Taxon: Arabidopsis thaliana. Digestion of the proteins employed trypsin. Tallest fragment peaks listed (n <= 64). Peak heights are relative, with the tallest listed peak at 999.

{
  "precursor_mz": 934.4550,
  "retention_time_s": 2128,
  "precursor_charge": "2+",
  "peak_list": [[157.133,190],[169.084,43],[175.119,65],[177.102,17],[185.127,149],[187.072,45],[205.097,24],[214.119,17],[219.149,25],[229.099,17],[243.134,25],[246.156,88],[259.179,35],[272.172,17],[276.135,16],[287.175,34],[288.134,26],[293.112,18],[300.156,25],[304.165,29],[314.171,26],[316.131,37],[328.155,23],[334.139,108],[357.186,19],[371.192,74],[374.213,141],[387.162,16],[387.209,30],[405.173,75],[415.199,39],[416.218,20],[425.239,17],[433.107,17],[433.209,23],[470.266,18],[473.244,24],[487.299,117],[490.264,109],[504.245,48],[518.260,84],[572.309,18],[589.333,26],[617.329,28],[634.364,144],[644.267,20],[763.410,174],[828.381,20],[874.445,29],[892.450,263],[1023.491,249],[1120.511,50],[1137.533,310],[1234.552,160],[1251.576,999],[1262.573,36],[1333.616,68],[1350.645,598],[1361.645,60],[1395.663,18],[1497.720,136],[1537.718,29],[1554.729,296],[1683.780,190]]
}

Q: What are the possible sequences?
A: AIEGFVNNMEEFLQAR
Match probability: 99%
Lower-ranked matches: none

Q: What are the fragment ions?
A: 157.13 -> a2; 175.12 -> y1; 177.10 -> internal GF-CO; 185.13 -> b2; 187.07 -> internal EG; 205.10 -> internal GF; 214.12 -> internal VN; 243.13 -> internal IE; 246.16 -> y2; 300.16 -> internal IEG; 304.17 -> internal GFV; 314.17 -> b3; 316.13 -> internal EGF-H2O; 334.14 -> internal EGF; 357.19 -> y3-NH3; 371.19 -> b4; 374.21 -> y3; 433.21 -> internal EGFV; 487.30 -> y4; 490.26 -> a5; 518.26 -> b5; 589.33 -> a6; 617.33 -> b6; 634.36 -> y5; 763.41 -> y6; 828.38 -> b8-NH3; 874.45 -> y7-H2O; 892.45 -> y7; 1023.49 -> y8; 1120.51 -> y9-NH3; 1137.53 -> y9; 1251.58 -> y10; 1333.62 -> y11-NH3; 1350.65 -> y11; 1497.72 -> y12; 1537.72 -> y13-NH3; 1554.73 -> y13; 1683.78 -> y14

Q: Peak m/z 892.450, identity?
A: The peak at m/z 892.450 is y7: the last 7 residues (EEFLQAR), charge 1+.

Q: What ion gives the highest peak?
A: That's y10 at m/z 1251.576, in other words the last 10 residues (NNMEEFLQAR), charge 1+.

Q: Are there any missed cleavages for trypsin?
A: No missed cleavages.